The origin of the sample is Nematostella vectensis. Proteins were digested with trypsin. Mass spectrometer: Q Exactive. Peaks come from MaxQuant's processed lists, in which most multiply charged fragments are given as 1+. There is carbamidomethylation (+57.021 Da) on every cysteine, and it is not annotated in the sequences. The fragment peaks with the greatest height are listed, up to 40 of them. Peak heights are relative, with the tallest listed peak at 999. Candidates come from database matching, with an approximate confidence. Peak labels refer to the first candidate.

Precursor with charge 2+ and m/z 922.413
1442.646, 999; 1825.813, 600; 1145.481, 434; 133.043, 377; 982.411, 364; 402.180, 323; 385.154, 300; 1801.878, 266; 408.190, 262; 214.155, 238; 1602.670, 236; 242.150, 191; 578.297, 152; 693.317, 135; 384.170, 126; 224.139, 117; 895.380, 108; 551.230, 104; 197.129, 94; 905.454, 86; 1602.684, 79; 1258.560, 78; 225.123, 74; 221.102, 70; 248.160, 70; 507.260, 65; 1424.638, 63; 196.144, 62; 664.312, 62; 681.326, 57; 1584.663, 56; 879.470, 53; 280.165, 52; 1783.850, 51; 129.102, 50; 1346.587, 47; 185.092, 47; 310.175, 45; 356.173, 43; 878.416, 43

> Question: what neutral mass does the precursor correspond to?
It is 1842.811 Da, since (m/z − 1.00728) × 2 gives that value.

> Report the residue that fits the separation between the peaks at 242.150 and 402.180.
A residue mass of 160.031, that of cysteine (C) with carbamidomethylation, matches the observed gap of 160.030.

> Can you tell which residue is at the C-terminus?
Lysine (K)

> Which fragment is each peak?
[(129.102, "y1-H2O"), (133.043, "Imm-C(cam)"), (185.092, "internal-PS"), (214.155, "a2"), (224.139, "b2-H2O"), (225.123, "b2-NH3"), (242.150, "b2"), (248.160, "y2"), (384.170, "b3-H2O"), (385.154, "b3-NH3"), (402.180, "b3"), (408.190, "y3"), (507.260, "y4"), (578.297, "y5"), (693.317, "y6"), (895.380, "y8"), (982.411, "y9"), (1145.481, "y10"), (1258.560, "y11"), (1424.638, "y13-H2O"), (1442.646, "y13"), (1584.663, "y14-H2O"), (1602.684, "y14")]

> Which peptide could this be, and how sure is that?
QLCPSLYSSDDAVCTK (near certain, 99%)

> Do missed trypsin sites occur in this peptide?
Missed cleavages: none.

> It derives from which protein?
Nuclear pore complex protein Nup155 (NEMVEDRAFT_v1g142315, A7T1X3), residues 93 to 108.

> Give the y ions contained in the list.
y2, y3, y4, y5, y6, y8, y9, y10, y11, y13 and y14.

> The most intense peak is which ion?
Ion y13 is the peak at m/z 1442.646: the last 13 residues (PSLYSSDDAVCTK), charge 1+.